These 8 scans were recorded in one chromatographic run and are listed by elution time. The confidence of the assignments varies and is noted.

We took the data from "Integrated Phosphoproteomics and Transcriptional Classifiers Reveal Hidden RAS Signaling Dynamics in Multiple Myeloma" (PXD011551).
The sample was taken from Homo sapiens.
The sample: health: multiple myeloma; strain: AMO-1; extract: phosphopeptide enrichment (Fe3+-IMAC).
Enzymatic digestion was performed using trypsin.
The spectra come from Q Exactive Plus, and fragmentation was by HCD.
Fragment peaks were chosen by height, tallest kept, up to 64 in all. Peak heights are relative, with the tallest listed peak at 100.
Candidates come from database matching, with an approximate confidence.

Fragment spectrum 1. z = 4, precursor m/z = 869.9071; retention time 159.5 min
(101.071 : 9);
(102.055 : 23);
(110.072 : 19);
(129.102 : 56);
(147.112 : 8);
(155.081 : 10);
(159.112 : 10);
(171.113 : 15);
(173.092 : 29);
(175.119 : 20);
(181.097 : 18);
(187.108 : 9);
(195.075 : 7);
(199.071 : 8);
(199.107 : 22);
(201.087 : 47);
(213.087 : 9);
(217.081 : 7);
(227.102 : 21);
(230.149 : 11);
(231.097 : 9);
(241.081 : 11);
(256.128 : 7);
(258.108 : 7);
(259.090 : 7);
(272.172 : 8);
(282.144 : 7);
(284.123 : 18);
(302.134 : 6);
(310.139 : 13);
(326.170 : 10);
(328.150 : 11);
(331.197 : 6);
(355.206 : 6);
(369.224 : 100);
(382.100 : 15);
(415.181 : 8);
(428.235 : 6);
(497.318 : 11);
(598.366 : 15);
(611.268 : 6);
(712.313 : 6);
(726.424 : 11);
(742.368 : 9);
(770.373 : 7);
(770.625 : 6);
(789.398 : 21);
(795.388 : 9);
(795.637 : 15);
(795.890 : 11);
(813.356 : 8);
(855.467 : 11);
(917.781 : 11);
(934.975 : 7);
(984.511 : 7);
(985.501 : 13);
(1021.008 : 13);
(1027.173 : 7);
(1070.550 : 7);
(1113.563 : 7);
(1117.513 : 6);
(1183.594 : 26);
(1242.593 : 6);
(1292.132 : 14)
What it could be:
* AET[Phospho]PTESVSEPEVATKQELQEEEEQTKPPR (prob. 35%)
* AETPTES[Phospho]VSEPEVATKQELQEEEEQTKPPR (prob. 25%)
* AETPTESVS[Phospho]EPEVATKQELQEEEEQTKPPR (prob. 25%)
* AETPT[Phospho]ESVSEPEVATKQELQEEEEQTKPPR (prob. 10%)
The site of the modification is ambiguous.
Observed mass: 3475.599 Da
Fragment assignments (first sequence): Imm-Q (101.071) | Imm-E (102.055) | SV-CO internal (159.112) | VA internal (171.113) | a(2) (173.092) | y(1) (175.119) | PT-H2O internal (181.097) | SV internal (187.108) | ES-H2O internal (199.071) | PT internal (199.107) | b(2) (201.087) | TE-H2O internal (213.087) | ES internal (217.081) | EP internal (227.102) | TK internal (230.149) | TE internal (231.097) | EE-H2O internal (241.081) | QE internal (258.108) | EE internal (259.090) | y(2) (272.172) | b(3)-H3PO4 (284.123) | PTE-H2O internal (310.139) | PEV internal (326.170) | PTE internal (328.150) | y(6)-NH3++ (355.206) | y(3) (369.224) | b(3) (382.100) | PTES internal (415.181) | y(7)++ (428.235) | y(4) (497.318) | y(5) (598.366) | b(6)-H3PO4 (611.268) | y(6) (726.424) | y(12)++ (742.368) | y(20)+++ (789.398) | y(7) (855.467) | y(15)++ (934.975) | y(8) (984.511) | y(16)++ (985.501) | y(17)++ (1021.008) | y(18)++ (1070.550) | y(20)++ (1183.594) | y(10) (1242.593)

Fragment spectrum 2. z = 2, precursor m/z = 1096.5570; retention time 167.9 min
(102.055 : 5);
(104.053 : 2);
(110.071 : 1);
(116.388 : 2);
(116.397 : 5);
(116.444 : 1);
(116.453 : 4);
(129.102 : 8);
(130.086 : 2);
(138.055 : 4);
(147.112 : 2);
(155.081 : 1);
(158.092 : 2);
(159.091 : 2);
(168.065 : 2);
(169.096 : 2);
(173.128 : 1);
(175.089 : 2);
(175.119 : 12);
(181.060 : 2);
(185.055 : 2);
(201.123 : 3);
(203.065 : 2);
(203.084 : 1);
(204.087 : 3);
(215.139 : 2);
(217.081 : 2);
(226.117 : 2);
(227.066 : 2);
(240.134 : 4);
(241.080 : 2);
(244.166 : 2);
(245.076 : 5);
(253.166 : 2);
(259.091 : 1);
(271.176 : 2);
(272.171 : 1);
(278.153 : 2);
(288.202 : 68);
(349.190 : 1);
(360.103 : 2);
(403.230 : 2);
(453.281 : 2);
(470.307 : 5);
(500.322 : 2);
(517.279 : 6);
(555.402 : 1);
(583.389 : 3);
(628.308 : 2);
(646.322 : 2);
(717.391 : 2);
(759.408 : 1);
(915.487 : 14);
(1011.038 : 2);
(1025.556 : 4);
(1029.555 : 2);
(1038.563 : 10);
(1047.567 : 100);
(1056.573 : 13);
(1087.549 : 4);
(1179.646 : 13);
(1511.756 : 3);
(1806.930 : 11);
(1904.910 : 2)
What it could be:
* TVIRLPSGSGAAS[Phospho]PTGSAVDIR (prob. 85%)
Matched intensity: 64% | Backbone bonds with an ion: 8 of 21 | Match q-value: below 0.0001 | Observed mass: 2191.099 Da
Fragment assignments: y(1)-NH3 (158.092) | a(2) (173.128) | y(1) (175.119) | b(2) (201.123) | y(2)-NH3 (271.176) | y(2) (288.202) | y(3) (403.230) | b(4)-NH3 (453.281) | b(4) (470.307) | b(5) (583.389) | y(7) (717.391) | y(9) (915.487) | parent-H3PO4++ (1047.567) | parent-H2O++ (1087.549) | b(13)-H3PO4 (1179.646) | b(20)-H3PO4 (1806.930) | b(20) (1904.910)

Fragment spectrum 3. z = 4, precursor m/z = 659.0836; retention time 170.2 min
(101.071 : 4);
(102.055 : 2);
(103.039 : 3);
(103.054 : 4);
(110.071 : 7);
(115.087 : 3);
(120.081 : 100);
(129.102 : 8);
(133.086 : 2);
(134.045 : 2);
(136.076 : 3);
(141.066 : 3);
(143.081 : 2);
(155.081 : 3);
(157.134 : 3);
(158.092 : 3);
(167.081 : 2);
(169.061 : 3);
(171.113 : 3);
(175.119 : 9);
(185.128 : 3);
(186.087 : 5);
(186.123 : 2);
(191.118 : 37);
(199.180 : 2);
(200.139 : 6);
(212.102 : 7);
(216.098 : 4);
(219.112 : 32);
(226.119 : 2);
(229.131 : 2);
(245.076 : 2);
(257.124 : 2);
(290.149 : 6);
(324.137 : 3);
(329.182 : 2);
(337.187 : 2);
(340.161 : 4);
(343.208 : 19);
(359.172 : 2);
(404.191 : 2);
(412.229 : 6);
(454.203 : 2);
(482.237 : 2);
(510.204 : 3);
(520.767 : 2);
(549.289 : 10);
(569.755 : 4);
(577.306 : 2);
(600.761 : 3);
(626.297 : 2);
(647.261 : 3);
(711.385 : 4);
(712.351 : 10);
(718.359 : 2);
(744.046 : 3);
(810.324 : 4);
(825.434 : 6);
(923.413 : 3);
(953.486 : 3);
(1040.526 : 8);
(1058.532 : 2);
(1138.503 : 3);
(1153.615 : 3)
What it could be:
* FAANPNQNKNVALLSQLYHS[Phospho]PAR (prob. 99%)
Matched intensity: 85% | Backbone bonds with an ion: 12 of 22 | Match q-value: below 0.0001 | Observed mass: 2632.305 Da
Fragment assignments: Imm-Q (101.071) | Imm-H (110.071) | AA-CO internal (115.087) | Imm-F (120.081) | Imm-Y (136.076) | AA internal (143.081) | AL-CO internal (157.134) | y(1)-NH3 (158.092) | VA internal (171.113) | y(1) (175.119) | AL internal (185.128) | AN internal (186.087) | a(2) (191.118) | NP internal (212.102) | SQ internal (216.098) | b(2) (219.112) | y(2)-NH3 (229.131) | AAN internal (257.124) | b(3) (290.149) | y(5)++ (324.137) | LSQ internal (329.182) | PNQ internal (340.161) | y(3) (343.208) | b(4) (404.191) | y(4)-H3PO4 (412.229) | NPNQ internal (454.203) | y(4) (510.204) | y(9)-H3PO4++ (520.767) | y(5)-H3PO4 (549.289) | y(9)++ (569.755) | y(10)-H3PO4++ (577.306) | y(10)++ (626.297) | y(5) (647.261) | y(6)-H3PO4 (712.351) | y(12)++ (718.359) | y(19)+++ (744.046) | y(6) (810.324) | y(7)-H3PO4 (825.434) | y(7) (923.413) | y(8)-H3PO4 (953.486) | y(9)-H3PO4 (1040.526) | y(9) (1138.503) | y(10)-H3PO4 (1153.615)

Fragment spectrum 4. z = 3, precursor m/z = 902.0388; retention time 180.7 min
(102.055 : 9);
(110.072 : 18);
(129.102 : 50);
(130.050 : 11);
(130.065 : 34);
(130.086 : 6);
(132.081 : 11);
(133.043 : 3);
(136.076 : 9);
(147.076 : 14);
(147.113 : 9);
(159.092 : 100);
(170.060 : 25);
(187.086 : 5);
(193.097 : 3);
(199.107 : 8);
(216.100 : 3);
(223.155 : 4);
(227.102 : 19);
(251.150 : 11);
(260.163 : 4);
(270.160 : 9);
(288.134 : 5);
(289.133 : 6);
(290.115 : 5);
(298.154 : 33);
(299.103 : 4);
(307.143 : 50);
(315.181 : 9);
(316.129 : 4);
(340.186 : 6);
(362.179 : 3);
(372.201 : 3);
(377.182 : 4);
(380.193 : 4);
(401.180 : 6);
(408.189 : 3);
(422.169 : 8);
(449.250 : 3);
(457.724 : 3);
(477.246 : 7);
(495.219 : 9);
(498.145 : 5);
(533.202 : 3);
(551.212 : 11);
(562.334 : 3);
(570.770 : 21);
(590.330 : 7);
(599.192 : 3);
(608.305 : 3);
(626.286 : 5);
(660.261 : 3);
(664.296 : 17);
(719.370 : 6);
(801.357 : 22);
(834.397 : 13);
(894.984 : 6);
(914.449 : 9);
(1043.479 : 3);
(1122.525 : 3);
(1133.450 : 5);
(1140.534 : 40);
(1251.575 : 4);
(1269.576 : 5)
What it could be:
* WKGYTS[Phospho]DDDTWEPEIHLEDC[Carbamidomethyl]K (prob. 35%)
* WKGYT[Phospho]SDDDTWEPEIHLEDC[Carbamidomethyl]K (prob. 25%)
* WKGYTSDDDT[Phospho]WEPEIHLEDC[Carbamidomethyl]K (prob. 20%)
* WKGY[Phospho]TSDDDTWEPEIHLEDC[Carbamidomethyl]K (prob. 15%)
The site of the modification is ambiguous.
Observed mass: 2703.095 Da
Fragment assignments (first sequence): Imm-E (102.055) | Imm-H (110.072) | y(1)-H2O (129.102) | y(1)-NH3 (130.086) | Imm-C(cam) (133.043) | Imm-Y (136.076) | y(1) (147.113) | Imm-W (159.092) | EP-CO internal (199.107) | IH-CO internal (223.155) | EP internal (227.102) | IH internal (251.150) | TW internal (288.134) | y(2)-H2O (289.133) | y(2)-NH3 (290.115) | b(2)-NH3 (298.154) | y(2) (307.143) | b(2) (315.181) | WE internal (316.129) | PEI internal (340.186) | EIH-H2O internal (362.179) | b(3) (372.201) | EIH internal (380.193) | y(6)++ (401.180) | y(3) (422.169) | y(7)++ (457.724) | PEIH internal (477.246) | HLED internal (495.219) | y(4)-H2O (533.202) | y(4) (551.212) | y(9)++ (570.770) | PEIHL internal (590.330) | y(10)-H2O++ (626.286) | y(5) (664.296) | PEIHLE internal (719.370) | y(6) (801.357) | y(8) (1043.479) | y(9)-H2O (1122.525) | b(18)-NH3++ (1133.450) | y(9) (1140.534) | y(10)-H2O (1251.575) | y(10) (1269.576)

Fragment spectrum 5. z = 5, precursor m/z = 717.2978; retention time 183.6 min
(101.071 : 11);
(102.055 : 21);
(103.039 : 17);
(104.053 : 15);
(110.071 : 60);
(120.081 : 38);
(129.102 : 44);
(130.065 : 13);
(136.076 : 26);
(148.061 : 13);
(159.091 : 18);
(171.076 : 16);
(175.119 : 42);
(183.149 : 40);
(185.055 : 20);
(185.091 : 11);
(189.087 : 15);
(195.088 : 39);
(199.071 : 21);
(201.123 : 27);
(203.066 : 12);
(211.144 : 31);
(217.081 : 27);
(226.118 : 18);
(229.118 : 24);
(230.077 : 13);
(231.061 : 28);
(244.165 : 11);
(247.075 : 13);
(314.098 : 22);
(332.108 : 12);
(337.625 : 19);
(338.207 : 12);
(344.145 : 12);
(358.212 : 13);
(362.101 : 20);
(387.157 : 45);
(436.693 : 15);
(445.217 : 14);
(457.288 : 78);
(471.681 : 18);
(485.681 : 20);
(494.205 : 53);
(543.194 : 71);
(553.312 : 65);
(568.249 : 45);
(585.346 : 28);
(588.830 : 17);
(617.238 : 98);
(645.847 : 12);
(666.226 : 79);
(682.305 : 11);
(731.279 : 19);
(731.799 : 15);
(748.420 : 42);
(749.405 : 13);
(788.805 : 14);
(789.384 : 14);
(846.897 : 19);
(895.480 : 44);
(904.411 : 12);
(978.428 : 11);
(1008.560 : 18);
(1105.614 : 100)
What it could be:
* HGSS[Phospho]RS[Phospho]VVDMDLDDTDDGDDNAPLFYQPGKR (prob. 40%)
* HGS[Phospho]SRS[Phospho]VVDMDLDDTDDGDDNAPLFYQPGKR (prob. 35%)
* HGS[Phospho]S[Phospho]RSVVDMDLDDTDDGDDNAPLFYQPGKR (prob. 20%)
The site of the modification is ambiguous.
Observed mass: 3581.453 Da
Fragment assignments (first sequence): Imm-Q (101.071) | Imm-M (104.053) | Imm-H (110.071) | Imm-F (120.081) | Imm-Y (136.076) | y(1) (175.119) | PL-CO internal (183.149) | DT-CO internal (189.087) | b(2) (195.088) | DT-H2O internal (199.071) | DL-CO internal (201.123) | DD-CO internal (203.066) | PL internal (211.144) | DT internal (217.081) | QP internal (226.118) | DL internal (229.118) | DN internal (230.077) | DD internal (231.061) | DM internal (247.075) | DDT-H2O internal (314.098) | DDT internal (332.108) | b(6)-H3PO4++ (337.625) | DLD internal (344.145) | PLF internal (358.212) | DMD internal (362.101) | b(7)-H3PO4++ (387.157) | b(8)-H3PO4++ (436.693) | y(4) (457.288) | b(8)++ (485.681) | b(9)-H3PO4++ (494.205) | b(9)++ (543.194) | y(9)++ (553.312) | y(5) (585.346) | y(10)++ (588.830) | b(11)-H3PO4++ (617.238) | y(11)++ (645.847) | b(11)++ (666.226) | y(6) (748.420) | b(14)-H3PO4++ (788.805) | y(14)++ (789.384) | y(15)++ (846.897) | y(7) (895.480) | y(16)++ (904.411) | y(8) (1008.560) | y(9) (1105.614)

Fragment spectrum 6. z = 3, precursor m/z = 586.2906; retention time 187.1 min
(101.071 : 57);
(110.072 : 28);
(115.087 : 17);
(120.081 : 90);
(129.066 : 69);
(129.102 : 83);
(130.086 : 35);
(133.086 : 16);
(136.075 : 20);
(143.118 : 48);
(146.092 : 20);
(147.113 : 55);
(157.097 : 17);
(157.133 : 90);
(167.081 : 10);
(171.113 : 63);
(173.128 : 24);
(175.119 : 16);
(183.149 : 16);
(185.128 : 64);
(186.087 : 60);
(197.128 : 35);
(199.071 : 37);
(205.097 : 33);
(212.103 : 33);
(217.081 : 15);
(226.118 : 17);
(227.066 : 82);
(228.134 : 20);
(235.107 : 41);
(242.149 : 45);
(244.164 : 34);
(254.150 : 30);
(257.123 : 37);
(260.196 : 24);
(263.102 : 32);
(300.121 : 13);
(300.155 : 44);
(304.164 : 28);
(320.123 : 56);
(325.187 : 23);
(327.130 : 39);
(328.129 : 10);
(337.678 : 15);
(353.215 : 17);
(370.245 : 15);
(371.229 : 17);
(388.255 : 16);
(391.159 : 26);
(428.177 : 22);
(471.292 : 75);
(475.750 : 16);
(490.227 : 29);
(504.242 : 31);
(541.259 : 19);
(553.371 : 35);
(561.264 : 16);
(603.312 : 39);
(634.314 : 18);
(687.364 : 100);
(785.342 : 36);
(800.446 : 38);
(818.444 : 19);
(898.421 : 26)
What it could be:
* LADFGVAGQLTDT[Phospho]QIK (prob. 90%)
* LADFGVAGQLT[Phospho]DTQIK (prob. 10%)
The site of the modification is ambiguous.
Matched intensity: 49% | Backbone bonds with an ion: 9 of 15 | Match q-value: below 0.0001 | Observed mass: 1755.850 Da
Fragment assignments (first sequence): Imm-Q (101.071) | Imm-F (120.081) | y(1)-H2O (129.102) | y(1)-NH3 (130.086) | y(1) (147.113) | a(2) (157.133) | b(2) (185.128) | GVA internal (228.134) | AGQ internal (257.123) | y(2) (260.196) | b(3) (300.155) | FGV internal (304.164) | DFG internal (320.123) | y(3)-H2O (370.245) | y(3)-NH3 (371.229) | y(3) (388.255) | ADFG internal (391.159) | y(4)-H3PO4 (471.292) | b(5) (504.242) | b(6) (603.312) | y(6)-H3PO4 (687.364) | y(6) (785.342) | y(7)-H3PO4 (800.446) | y(7) (898.421)

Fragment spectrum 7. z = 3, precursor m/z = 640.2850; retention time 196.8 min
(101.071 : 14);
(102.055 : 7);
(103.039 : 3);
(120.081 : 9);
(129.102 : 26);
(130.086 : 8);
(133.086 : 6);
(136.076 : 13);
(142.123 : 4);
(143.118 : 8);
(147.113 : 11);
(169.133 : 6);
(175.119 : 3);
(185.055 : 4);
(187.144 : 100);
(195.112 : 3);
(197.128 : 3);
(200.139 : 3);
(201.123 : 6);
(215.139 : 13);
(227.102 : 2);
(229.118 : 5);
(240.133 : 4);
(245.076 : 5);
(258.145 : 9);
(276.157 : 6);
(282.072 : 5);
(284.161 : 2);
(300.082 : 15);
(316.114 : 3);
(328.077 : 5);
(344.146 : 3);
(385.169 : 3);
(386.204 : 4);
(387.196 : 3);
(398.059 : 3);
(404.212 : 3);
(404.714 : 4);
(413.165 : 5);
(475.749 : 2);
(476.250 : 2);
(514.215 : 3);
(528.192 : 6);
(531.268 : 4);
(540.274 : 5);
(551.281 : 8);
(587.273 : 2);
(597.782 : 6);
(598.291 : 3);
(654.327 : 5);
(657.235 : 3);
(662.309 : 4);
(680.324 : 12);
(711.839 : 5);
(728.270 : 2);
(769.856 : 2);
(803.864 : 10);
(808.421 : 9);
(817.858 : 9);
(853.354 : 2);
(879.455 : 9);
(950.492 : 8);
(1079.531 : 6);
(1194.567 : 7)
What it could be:
* TLS[Phospho]DDLDEAAKEFQEK (prob. 99%)
Matched intensity: 74% | Backbone bonds with an ion: 13 of 15 | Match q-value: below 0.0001 | Observed mass: 1917.833 Da
Fragment assignments: Imm-Q (101.071) | Imm-E (102.055) | Imm-F (120.081) | y(1)-H2O (129.102) | y(1)-NH3 (130.086) | y(1) (147.113) | a(2) (187.144) | b(2)-H2O (197.128) | AK internal (200.139) | DL-CO internal (201.123) | b(2) (215.139) | DL internal (229.118) | DE internal (245.076) | y(2)-H2O (258.145) | y(2) (276.157) | b(3)-H3PO4 (284.161) | DEA internal (316.114) | DDL internal (344.146) | y(3)-H2O (386.204) | S[Phospho]DD internal (398.059) | y(3) (404.212) | y(6)++ (404.714) | y(8)++ (475.749) | AKEF internal (476.250) | b(5)-H3PO4 (514.215) | y(9)-H2O++ (531.268) | y(9)++ (540.274) | y(4) (551.281) | y(10)++ (597.782) | y(11)++ (654.327) | y(5)-H2O (662.309) | y(5) (680.324) | y(12)++ (711.839) | y(14)-H3PO4++ (803.864) | y(6) (808.421) | y(7) (879.455) | y(8) (950.492) | y(9) (1079.531) | y(10) (1194.567)

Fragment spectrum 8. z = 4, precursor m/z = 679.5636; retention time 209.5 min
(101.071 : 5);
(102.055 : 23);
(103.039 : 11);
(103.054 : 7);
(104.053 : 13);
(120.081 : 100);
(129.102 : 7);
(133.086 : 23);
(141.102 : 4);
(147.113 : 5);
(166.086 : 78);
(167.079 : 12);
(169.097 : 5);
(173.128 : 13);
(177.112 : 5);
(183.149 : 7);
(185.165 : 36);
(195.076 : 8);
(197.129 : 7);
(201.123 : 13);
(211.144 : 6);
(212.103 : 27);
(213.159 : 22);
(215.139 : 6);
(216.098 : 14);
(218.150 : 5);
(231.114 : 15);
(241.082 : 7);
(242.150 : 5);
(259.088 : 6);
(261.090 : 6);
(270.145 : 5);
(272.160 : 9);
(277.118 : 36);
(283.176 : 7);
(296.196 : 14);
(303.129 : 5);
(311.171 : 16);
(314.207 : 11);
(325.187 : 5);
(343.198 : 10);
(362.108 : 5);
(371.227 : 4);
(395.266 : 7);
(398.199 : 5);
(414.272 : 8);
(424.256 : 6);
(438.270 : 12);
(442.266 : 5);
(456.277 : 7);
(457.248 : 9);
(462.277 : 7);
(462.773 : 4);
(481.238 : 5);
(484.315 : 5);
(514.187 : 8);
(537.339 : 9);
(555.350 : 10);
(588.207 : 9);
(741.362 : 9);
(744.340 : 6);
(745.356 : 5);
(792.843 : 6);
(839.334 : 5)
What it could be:
* IVTVAAISQDSNPAT[Phospho]PNVSTNMEEF (prob. 20%)
* IVTVAAISQDSNPATPNVS[Phospho]TNMEEF (prob. 15%)
* IVTVAAISQDS[Phospho]NPATPNVSTNMEEF (prob. 10%)
* IVTVAAISQDSNPATPNVST[Phospho]NMEEF (prob. 5%)
The site of the modification is ambiguous.
Observed mass: 2714.225 Da
Fragment assignments (first sequence): Imm-Q (101.071) | Imm-E (102.055) | Imm-M (104.053) | Imm-F (120.081) | PA-CO internal (141.102) | y(1) (166.086) | PA internal (169.097) | VT-CO internal (173.128) | a(2) (185.165) | VT internal (201.123) | NP internal (212.103) | b(2) (213.159) | SQ internal (216.098) | VAA internal (242.150) | ME internal (261.090) | TVA internal (272.160) | y(2)-H2O (277.118) | b(3)-H2O (296.196) | STN internal (303.129) | PNV internal (311.171) | b(3) (314.207) | TVAA internal (343.198) | VTVA internal (371.227) | b(4)-H2O (395.266) | b(5) (484.315) | b(6)-H2O (537.339) | b(6) (555.350)